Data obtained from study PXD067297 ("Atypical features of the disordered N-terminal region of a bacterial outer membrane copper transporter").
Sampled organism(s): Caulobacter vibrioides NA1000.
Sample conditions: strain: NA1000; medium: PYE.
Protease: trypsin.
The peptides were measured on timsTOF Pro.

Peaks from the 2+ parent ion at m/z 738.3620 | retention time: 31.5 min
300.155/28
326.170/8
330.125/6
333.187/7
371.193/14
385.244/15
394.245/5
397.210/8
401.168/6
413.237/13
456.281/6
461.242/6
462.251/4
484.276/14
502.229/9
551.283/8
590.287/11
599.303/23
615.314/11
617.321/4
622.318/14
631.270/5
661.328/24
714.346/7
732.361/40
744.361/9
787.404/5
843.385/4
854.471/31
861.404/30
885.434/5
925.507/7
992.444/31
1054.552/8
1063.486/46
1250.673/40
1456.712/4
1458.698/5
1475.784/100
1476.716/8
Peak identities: 333.187: y3; 461.242: y4; 590.287: y5; 661.328: y6; 732.361: y7; 861.404: y8; 992.444: y9; 1063.486: y10; 300.155: b3; 413.237: b4; 484.276: b5; 615.314: b6; 744.361: b7; 714.346: y7-H2O; 843.385: y8-H2O; 385.244: a4; 456.281: a5; 371.193: int. DAIA; 401.168: int. EAAE
Top candidate: LDAIAMEAAEQTGR
Estimated confidence: secure
Also possible: none
Formula: C60H102N18O23S; Precursor error: +0.6 ppm; Explained intensity: 51%; Backbone bonds with an ion: 9 of 13; Protein: Ribosomal RNA small subunit methyltransferase E (CCNA_03528, A0A0H3CF65)
Likely co-fragmented peptide: GPAPVEAPAPSIVDR (2+, m/z 738.40): 551.283: b6; 622.318: b7; 854.471: y8; 925.507: y9; 1054.552: y10; 1250.673: y12